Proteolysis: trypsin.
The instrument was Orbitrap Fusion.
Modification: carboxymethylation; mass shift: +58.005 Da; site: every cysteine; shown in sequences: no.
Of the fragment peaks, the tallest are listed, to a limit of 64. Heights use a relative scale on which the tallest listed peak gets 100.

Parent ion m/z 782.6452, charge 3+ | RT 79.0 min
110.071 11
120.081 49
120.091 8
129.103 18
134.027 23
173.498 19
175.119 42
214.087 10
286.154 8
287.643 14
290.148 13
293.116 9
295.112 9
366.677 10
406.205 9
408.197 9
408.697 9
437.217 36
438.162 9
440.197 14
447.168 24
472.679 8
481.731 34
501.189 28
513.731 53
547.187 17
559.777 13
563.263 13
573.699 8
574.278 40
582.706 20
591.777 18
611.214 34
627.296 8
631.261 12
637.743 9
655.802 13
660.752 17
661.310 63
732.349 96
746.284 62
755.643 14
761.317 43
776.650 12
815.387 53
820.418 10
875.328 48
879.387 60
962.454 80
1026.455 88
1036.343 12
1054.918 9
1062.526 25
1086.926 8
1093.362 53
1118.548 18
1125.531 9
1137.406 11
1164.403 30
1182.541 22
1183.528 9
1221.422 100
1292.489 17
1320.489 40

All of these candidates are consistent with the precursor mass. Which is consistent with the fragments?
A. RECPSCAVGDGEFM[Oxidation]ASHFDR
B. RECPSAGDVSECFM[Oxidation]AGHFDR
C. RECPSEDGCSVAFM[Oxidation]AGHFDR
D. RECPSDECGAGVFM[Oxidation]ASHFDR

Result: D, RECPSDECGAGVFM[Oxidation]ASHFDR.

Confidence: firm, 99%
What each peak is: Imm-H = 110.071, Imm-F = 120.081, y1 = 175.119, b2 = 286.154, y4 2+ = 287.643, y2 = 290.148, int. FM[Oxidation] = 295.112, y6 2+ = 366.677, y7-CH4SO 2+ = 408.197, y7-CH4SO 2+ 13C = 408.697, y3 = 437.217, b7 2+ = 438.162, y7 2+ = 440.197, b3 = 447.168, y8-CH4SO 2+ = 481.731, y8 2+ = 513.731, b9 2+ = 547.187, y10-CH4SO 2+ = 559.777, y9 2+ = 563.263, b10-H2O 2+ = 573.699, y4 = 574.278, b10 2+ = 582.706, y10 2+ = 591.777, b11 2+ = 611.214, y11 2+ = 627.296, b5 = 631.261, y12 2+ = 655.802, b12 2+ = 660.752, y5 = 661.310, y6 = 732.349, b6 = 746.284, precursor-CH4SO 3+ = 761.317, precursor-H2O 3+ = 776.650, y7-CH4SO = 815.387, b7 = 875.328, y7 = 879.387, y8-CH4SO = 962.454, y8 = 1026.455, b8 = 1036.343, b9 = 1093.362, y10-CH4SO = 1118.548, y9 = 1125.531, b10 = 1164.403, y10 = 1182.541, b11 = 1221.422, b12 = 1320.489